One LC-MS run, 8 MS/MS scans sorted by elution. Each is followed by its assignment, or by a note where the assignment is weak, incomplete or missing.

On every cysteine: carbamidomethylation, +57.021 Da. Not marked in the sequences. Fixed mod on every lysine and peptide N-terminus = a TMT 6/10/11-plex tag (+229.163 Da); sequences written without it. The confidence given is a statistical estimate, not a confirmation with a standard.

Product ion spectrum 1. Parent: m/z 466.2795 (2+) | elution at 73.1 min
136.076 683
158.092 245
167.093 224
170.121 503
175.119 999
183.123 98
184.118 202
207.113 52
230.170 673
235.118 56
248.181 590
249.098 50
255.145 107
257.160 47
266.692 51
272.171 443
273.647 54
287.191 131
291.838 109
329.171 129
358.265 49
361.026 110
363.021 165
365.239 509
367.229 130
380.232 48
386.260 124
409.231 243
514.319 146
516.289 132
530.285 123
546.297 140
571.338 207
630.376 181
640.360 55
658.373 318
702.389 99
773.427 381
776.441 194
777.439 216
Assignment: GVQGSVR [very likely, 85%]
PTMs: only the fixed ones | Calculated mass: 930.5450 Da | Precursor mass error: -0.6 ppm | Share of listed intensity explained: 37% | Organism: Homo sapiens | Residues whose order the peaks leave open: none
Fragment assignments:
175.119	y1
230.170	tag ion
658.373	b5
158.092	y1-NH3
571.338	b4
630.376	a5
514.319	b3
546.297	y5
287.191	b1
386.260	b2
640.360	b5-H2O
358.265	a2
257.160	y2-NH3

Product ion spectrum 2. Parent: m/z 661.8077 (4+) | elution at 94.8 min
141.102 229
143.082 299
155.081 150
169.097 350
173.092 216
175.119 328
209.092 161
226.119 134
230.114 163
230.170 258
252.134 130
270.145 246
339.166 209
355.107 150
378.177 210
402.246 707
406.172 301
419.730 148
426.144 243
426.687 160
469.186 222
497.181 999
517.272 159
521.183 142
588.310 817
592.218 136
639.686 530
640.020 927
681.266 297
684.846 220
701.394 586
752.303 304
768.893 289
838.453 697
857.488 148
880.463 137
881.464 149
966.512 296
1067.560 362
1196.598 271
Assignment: no confident match

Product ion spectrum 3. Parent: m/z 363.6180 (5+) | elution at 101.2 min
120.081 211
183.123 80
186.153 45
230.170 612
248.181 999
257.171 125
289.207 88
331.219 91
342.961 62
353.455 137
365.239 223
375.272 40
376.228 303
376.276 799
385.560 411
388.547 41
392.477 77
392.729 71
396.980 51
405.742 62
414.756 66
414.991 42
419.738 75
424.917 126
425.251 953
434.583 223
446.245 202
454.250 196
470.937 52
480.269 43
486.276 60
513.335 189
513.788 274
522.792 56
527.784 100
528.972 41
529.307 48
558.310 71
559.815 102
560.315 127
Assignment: unassigned

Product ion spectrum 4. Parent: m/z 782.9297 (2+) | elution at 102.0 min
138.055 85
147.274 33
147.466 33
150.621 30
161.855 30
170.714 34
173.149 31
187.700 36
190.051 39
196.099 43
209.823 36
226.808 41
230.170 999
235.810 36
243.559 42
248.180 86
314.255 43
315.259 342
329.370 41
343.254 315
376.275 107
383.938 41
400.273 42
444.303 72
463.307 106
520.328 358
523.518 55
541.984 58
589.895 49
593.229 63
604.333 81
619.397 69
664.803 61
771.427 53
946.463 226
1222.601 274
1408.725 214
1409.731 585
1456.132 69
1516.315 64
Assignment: unassigned

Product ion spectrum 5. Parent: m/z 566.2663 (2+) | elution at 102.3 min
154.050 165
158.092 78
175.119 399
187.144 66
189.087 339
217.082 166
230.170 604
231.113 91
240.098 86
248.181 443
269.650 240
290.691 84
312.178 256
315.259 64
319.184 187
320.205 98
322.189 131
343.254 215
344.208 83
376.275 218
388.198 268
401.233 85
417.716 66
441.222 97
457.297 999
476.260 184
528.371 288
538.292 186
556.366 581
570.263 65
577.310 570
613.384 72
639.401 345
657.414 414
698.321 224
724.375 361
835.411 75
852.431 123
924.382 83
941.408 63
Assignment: no confident match
Seems to contain ions of: LNVTVQDQEEHR, 3+, precursor 566.30. Ions: y1 175.119, y2 312.178, y3 441.222, b2 457.297, b3 556.366, y4 570.263, b4 657.414, y5 698.321, y7 941.408

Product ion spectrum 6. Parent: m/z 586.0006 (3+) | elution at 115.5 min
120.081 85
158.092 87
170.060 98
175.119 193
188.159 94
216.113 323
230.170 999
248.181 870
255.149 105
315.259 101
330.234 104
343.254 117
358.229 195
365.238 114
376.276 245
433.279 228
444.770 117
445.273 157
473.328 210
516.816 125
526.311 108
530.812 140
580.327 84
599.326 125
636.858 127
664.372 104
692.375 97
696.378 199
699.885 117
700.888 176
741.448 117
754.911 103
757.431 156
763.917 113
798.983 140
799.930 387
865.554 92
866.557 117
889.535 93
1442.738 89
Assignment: none found

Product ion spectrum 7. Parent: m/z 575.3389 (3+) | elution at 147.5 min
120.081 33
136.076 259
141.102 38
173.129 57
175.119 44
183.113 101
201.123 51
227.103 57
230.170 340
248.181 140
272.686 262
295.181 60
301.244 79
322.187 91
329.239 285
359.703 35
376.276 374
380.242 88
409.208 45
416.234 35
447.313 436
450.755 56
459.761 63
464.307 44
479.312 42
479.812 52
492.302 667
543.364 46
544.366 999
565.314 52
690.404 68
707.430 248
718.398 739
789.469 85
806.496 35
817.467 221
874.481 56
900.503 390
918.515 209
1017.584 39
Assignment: unidentified

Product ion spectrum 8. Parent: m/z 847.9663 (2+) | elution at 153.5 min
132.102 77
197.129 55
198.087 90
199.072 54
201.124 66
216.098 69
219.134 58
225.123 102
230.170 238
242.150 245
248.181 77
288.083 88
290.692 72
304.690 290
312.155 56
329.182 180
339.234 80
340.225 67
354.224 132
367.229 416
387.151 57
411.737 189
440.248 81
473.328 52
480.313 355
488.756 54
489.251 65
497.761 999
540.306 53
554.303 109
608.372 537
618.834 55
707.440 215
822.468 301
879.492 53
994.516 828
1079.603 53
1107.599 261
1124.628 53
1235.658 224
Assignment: unidentified

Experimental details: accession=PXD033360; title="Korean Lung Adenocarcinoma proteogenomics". Source species: Homo sapiens. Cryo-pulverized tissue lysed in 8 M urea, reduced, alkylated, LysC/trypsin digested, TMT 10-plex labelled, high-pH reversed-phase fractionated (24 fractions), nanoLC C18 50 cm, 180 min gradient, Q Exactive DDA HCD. Conditions of this sample: material: lung tissue; clinical group: never-smoker lung adenocarcinoma without EGFR or ALK alteration; extract: tryptic peptides, high-pH reversed-phase fraction, global proteome; fraction: 7. Proteolytic enzyme: trypsin. Fragment spectra were generated by HCD and measured on Q Exactive.